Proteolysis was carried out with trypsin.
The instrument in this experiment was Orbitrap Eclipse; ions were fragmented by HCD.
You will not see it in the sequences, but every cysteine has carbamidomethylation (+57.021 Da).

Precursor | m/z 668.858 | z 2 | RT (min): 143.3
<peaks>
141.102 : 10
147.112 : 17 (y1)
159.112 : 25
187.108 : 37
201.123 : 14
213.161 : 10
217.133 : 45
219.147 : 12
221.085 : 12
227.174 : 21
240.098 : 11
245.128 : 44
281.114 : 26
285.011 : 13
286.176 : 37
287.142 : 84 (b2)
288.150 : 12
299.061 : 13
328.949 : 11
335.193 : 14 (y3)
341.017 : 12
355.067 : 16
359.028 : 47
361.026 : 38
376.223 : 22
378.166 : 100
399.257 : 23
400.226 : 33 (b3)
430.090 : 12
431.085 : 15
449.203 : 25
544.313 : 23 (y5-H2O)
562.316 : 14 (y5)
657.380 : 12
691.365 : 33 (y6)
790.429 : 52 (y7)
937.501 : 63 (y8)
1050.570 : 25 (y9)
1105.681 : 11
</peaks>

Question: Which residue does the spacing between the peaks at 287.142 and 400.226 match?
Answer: The residue matching the gap of 113.084 is leucine or isoleucine (L/I), residue mass 113.084.

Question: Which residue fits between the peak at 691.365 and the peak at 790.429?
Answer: The spacing comes out at 99.064. That corresponds to valine (V), residue mass 99.068.

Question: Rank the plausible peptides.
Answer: [Acetyl]-MLLFVEQVTSK, 99%

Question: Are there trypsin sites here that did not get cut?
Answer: No.

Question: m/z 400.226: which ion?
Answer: m/z 400.226 = b3; the first 3 residues (MLL), charge 1+.